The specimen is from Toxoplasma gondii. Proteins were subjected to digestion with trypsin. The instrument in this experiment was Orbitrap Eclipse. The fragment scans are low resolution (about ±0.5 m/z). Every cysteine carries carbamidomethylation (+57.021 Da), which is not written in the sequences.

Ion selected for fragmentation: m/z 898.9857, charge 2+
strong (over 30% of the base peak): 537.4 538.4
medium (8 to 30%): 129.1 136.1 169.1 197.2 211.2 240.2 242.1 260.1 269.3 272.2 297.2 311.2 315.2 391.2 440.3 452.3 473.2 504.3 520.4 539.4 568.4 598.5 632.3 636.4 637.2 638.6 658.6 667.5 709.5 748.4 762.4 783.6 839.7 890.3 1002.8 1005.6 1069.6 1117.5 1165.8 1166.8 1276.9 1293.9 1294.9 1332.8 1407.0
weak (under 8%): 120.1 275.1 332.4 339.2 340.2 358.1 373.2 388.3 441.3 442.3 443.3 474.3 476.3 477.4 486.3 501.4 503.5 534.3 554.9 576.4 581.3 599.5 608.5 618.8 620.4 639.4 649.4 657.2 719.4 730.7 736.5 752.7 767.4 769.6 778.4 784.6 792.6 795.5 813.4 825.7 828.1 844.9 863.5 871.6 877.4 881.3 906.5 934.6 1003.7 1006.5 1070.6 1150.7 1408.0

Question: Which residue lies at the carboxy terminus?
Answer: Lysine (K).

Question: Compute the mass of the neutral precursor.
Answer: The neutral mass is 1795.957 Da, from (m/z − 1.00728) × 2.

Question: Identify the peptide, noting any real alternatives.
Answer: GDSMLQYYLQPLLKK
Confidence: firm

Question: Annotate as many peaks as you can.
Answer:
| m/z | ion |
|---|---|
| 136.1 | imm. Y |
| 242.1 | b3-H2O |
| 260.1 | b3 |
| 373.2 | b4-H2O |
| 388.3 | y3 |
| 391.2 | b4 |
| 476.3 | a5 |
| 486.3 | b5-H2O |
| 501.4 | y4 |
| 504.3 | b5 |
| 598.5 | y5 |
| 599.5 | y5 M+1 |
| 632.3 | b6 |
| 709.5 | y6-NH3 |
| 767.4 | a7 |
| 769.6 | y12²⁺ |
| 778.4 | b7-NH3 |
| 795.5 | b7 |
| 839.7 | y7 |
| 890.3 | parent-H2O²⁺ |
| 1002.8 | y8 |
| 1003.7 | y8 M+1 |
| 1165.8 | y9 |
| 1166.8 | y9 M+1 |
| 1293.9 | y10 |
| 1294.9 | y10 M+1 |
| 1407.0 | y11 |
| 1408.0 | y11 M+1 |

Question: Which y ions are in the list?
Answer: y3, y4, y5, y7, y8, y9, y10, y11 and y12.

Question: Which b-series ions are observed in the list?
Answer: b3, b4, b5, b6 and b7.